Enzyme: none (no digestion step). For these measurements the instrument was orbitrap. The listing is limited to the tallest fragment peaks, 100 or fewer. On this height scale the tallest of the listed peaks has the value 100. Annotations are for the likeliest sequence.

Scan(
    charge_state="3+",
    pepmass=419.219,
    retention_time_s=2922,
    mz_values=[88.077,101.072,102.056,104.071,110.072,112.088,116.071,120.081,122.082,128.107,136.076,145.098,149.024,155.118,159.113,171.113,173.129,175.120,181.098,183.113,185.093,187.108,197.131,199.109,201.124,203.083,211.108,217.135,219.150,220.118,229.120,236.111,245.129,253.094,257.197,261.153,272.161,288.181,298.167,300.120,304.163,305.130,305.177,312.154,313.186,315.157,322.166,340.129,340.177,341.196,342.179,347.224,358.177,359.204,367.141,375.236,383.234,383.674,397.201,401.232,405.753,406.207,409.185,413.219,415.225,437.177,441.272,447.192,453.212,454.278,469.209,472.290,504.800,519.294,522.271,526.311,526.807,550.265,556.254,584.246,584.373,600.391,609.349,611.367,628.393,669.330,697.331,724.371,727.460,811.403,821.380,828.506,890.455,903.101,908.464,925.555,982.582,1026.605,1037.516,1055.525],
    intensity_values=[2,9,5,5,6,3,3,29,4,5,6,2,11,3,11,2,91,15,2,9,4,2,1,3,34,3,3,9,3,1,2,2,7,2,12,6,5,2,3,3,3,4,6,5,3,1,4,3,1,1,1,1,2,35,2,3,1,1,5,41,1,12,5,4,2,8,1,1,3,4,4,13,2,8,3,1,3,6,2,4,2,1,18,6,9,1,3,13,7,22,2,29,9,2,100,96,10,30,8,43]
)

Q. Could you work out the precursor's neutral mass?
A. Mass (neutral) 1254.635 Da, computed as (m/z − 1.00728) × 3.

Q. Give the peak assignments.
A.
y1	175.120
y3	359.204
y4	472.290
y5	609.349
y5^2	305.177
y6	724.371
y7	811.403
y7^2	406.207
y8	908.464
y9	1055.525
b2	201.124
y2-NH3	245.129
y3-H2O	341.196
y3-NH3	342.179
y4-H2O	454.278
y7-H2O^2	397.201
y8-H2O	890.455
y9-H2O	1037.516
b2-H2O	183.113
b7-H2O^2	383.674
a2	173.129
prec-H2O^3	413.219
PS internal	185.093
DH internal	253.094
PSD internal	300.120
PSDH internal	437.177
SDHI internal	453.212
PSDHI internal	550.265
imm H	110.072
imm R-NH3	112.088
imm F	120.081

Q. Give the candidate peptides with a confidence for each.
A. TVFPSDHIPSR (99%)

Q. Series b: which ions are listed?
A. b2.